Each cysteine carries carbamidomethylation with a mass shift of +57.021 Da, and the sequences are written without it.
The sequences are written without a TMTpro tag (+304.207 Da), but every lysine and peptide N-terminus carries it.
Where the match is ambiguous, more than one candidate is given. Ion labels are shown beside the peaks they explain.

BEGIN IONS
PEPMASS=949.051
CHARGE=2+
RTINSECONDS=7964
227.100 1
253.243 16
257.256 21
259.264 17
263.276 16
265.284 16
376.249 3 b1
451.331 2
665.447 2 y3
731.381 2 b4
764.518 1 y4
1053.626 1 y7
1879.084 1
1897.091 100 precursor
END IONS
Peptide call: APEEISAMVLTK [0.90]
Modifications: only the fixed ones; Molecular formula: C72[13C]14H147N15[15N]4O25S; Theoretical neutral mass: 1896.0887 Da; Share of listed intensity explained: 55%; Bond coverage: 5 of 11; Measured neutral mass: 1896.087 Da; Termini: one end was not made by the enzyme

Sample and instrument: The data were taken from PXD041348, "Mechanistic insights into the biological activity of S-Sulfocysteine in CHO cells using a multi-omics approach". The specimen is from Cricetulus griseus. Conditions of this sample: run type: fraction series; strain: CHO-K1 GS; material: cells; extract: tryptic peptides, high pH reversed-phase fraction; fraction: fraction 3. The protease here was trypsin. Instrument of acquisition: timsTOF Pro.